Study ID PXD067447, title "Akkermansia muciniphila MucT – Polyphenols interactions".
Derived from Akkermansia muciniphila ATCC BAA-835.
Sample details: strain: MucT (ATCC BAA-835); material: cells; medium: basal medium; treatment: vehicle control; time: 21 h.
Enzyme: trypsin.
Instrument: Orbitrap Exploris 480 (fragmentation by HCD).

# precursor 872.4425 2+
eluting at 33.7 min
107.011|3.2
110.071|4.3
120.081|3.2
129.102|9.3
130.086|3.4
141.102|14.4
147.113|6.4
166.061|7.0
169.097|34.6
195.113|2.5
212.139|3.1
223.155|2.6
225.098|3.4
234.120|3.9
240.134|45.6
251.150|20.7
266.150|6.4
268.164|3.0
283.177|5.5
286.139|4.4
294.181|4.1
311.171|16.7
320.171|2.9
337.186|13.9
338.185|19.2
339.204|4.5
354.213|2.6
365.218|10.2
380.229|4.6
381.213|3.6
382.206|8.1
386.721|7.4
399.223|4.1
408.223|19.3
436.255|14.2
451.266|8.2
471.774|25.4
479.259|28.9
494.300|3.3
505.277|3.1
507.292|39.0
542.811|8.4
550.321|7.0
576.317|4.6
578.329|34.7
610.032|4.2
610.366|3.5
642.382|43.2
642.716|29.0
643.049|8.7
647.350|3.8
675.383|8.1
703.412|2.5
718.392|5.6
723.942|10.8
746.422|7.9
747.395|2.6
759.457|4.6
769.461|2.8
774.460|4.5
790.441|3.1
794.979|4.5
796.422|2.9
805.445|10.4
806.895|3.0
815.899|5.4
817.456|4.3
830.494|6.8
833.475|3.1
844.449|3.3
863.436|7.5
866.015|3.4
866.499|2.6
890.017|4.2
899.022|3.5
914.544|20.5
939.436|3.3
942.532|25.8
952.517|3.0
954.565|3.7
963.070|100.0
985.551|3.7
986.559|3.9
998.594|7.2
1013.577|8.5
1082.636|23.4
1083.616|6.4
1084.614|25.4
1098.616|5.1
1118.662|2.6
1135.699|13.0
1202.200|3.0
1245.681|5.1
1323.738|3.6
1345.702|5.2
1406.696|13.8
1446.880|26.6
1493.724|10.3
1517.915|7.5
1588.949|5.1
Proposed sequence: IHSPNENFPVDLFSK
Estimated probability: 90%
Theoretical neutral mass: 1742.8628 Da | Precursor error: +4.4 ppm | Explained intensity: 13% | Organism: Akkermansia muciniphila | Neutral mass: 1742.870 Da | Stretches of unproven order: P4-N7, P9-D11, F13-S14
Peak assignments: 147.113: y1 | 381.213: y3 | 494.300: y4 | 805.445: y7 | 952.517: y8 | 1406.696: y12 | 1493.724: y13 | 815.899: y14++ | 251.150: b2 | 338.185: b3 | 939.436: b8 | 129.102: y1-H2O | 130.086: y1-NH3 | 806.895: y14-H2O++ | 320.171: b3-H2O | 223.155: a2 | 863.436: p-H2O++ | 110.071: imm(H) | 120.081: imm(F)
Looks chimeric with: APAAPAVPPVAAAPAAPAAPPAAAAPTIPLRPAGLGGGIK (4+), giving 169.097: b2 | 240.134: b3 | 311.171: b4 | 408.223: b5 | 479.259: b6 | 578.329: b7 | 675.383: b8 | 769.461: y9 | 1013.577: b12 | 1084.614: b13 | 1135.699: y12 | 1323.738: b16 | 1446.880: y15 | 1517.915: y16 | 1588.949: y17